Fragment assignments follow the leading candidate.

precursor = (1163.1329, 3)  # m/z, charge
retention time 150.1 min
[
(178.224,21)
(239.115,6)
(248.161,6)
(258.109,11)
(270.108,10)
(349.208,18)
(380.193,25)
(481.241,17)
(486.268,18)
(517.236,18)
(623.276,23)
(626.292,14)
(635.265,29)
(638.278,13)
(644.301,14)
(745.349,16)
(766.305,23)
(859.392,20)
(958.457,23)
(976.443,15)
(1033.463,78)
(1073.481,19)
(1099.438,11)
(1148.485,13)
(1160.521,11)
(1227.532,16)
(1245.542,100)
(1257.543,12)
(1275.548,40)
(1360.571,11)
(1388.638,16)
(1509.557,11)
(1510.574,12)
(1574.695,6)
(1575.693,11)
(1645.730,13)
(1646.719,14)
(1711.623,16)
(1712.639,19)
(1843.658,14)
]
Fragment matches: 1245.54 is y11, 1033.46 is y9, 1275.55 is b12, 635.27 is y5, 380.19 is b3, 766.31 is y6, 958.46 is b9, 623.28 is y11(2+), 859.39 is b8, 1073.48 is b10, 1712.64 is y15+i, 517.24 is y9(2+), 349.21 is y3, 486.27 is y4, 481.24 is b4, 1711.62 is y15, 1388.64 is b13, 745.35 is b6, 1227.53 is y11-H2O, 976.44 is y8, 626.29 is b5-H2O, 644.30 is b5, 638.28 is b12(2+), 1645.73 is b16, 1148.49 is y10, 1257.54 is b12-H2O, 1509.56 is y13, 1160.52 is b11, 1360.57 is y12, 1575.69 is b15+i, 258.11 is internal GEA, 270.11 is internal PDG, 248.16 is y2, 1574.70 is b15, 239.12 is internal HT
Sequences that fit:
  IEHTYTGGVDSDLGEAMSDC[Methylthio]DPDGPLMC[Methylthio]HTTK [near certain, 99%]
Modifications: methylthio (MMTS) blocking on C20 and methylthio (MMTS) blocking on C28
Molecular formula: C141H219N37O54S6
Calculated monoisotopic mass: 3486.3852 Da
Error: -2.4 ppm
Explained intensity: 91%
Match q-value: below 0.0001
Order taken from the database: I1-H3, G14-E15, S18-D19, P25-L26, T31-K32

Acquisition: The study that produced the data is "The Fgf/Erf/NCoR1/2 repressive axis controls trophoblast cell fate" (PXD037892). Taxon: Mus musculus. Experimental condition: strain: TSGFP trophoblast stem cell line; material: trophoblast stem cells; genotype: Tbl1x-3xFlag overexpression; treatment: PD0325901; dose: 3 µM; extract: anti-FLAG co-immunoprecipitation of nuclear extract, on-bead digest; method: Orbitrap Fusion Lumos. The protease here was trypsin. These are HCD spectra.